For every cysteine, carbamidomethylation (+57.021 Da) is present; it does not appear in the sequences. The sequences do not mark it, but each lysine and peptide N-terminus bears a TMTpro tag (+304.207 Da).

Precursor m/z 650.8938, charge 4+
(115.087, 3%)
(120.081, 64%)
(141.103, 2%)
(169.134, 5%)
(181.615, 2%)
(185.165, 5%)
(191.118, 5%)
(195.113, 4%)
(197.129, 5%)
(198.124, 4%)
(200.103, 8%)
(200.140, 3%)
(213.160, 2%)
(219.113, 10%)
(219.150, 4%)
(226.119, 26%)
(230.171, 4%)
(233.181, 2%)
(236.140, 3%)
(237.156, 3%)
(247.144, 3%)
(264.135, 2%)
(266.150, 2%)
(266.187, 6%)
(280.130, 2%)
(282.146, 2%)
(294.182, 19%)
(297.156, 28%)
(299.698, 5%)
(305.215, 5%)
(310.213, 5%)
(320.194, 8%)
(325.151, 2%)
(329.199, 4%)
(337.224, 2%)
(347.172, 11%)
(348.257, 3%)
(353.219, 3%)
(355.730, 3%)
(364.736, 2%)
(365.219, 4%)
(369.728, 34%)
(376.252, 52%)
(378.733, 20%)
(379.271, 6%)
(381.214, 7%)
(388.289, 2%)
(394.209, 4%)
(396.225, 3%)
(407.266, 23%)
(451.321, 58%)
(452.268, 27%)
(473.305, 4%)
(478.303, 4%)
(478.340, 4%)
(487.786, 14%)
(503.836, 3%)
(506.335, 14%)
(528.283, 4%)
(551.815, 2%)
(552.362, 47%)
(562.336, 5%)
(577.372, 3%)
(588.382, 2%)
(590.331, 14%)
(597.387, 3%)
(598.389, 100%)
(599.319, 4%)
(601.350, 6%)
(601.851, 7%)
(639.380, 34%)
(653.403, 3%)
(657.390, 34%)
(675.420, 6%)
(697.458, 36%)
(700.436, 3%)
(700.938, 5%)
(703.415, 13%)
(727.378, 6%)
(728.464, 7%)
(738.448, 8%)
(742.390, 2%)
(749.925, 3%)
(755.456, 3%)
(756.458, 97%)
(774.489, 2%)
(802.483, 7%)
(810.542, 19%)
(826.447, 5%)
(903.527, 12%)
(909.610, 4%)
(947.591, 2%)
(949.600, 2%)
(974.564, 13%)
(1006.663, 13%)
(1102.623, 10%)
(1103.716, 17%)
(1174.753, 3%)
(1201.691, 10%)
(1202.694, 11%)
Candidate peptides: {"APPSVFAQVPQAPPVLVFK": 0.99}
Mods: only the fixed ones | Elemental formula: C113[13C]14H200N24[15N]4O29 | Theoretical neutral mass: 2599.5387 Da | Intensity explained: 79% | Cleavages seen: 16 of 18 | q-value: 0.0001 | Taxon: Mus musculus | Measured neutral mass: 2599.546 Da | Residues the ladder does not order: P3-S4, P10-Q11
Identified fragments:
  120.081 Imm-F
  169.134 VP-CO internal
  185.165 VL-CO internal
  191.118 FA-CO internal
  195.113 PP internal
  197.129 VP internal
  198.124 PQ-CO internal
  200.103 AQ internal
  213.160 VL internal
  219.113 FA internal
  219.150 VF-CO internal
  226.119 PQ internal
  247.144 VF internal
  264.135 PPS-H2O internal
  266.150 APP internal
  282.146 PPS internal
  294.182 PPV internal
  297.156 PQA internal
  299.698 y2²⁺
  305.215 intact tag
  310.213 PVL internal
  347.172 FAQ internal
  348.257 a1
  365.219 APPV internal
  376.252 b1
  381.214 PPSV internal
  394.209 PQAP internal
  396.225 AQVP internal
  407.266 PPVL internal
  451.321 y1
  473.305 b2
  503.836 y6²⁺
  506.335 PPVLV internal
  528.283 PPSVF internal
  552.362 y7²⁺
  590.331 PQAPPV internal
  598.389 y2
  599.319 PPSVFA internal
  639.380 b4-H2O
  653.403 PPVLVF internal
  657.390 b4
  697.458 y3
  700.436 y10²⁺
  700.938 y10²⁺ M+1
  728.464 a5
  738.448 b5-H2O
  756.458 b5
  810.542 y4
  903.527 b6
  909.610 y5
  974.564 b7
  1006.663 y6
  1102.623 b8
  1103.716 y7
  1174.753 y8
  1201.691 b9
  1202.694 b9 M+1

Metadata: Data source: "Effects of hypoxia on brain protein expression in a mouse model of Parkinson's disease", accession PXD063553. The biological material was derived from Mus musculus. Sample details: strain: C57BL/6J; material: substantia nigra; extract: phosphopeptide enrichment (Fe-NTA); method: TMTpro multiplex, Orbitrap LC-MS/MS; mixed conditions: alpha-synuclein monomer or preformed fibril injection, normoxia (21% oxygen) or hypoxia (11% oxygen). Cleaved with trypsin. Dissociation method: HCD.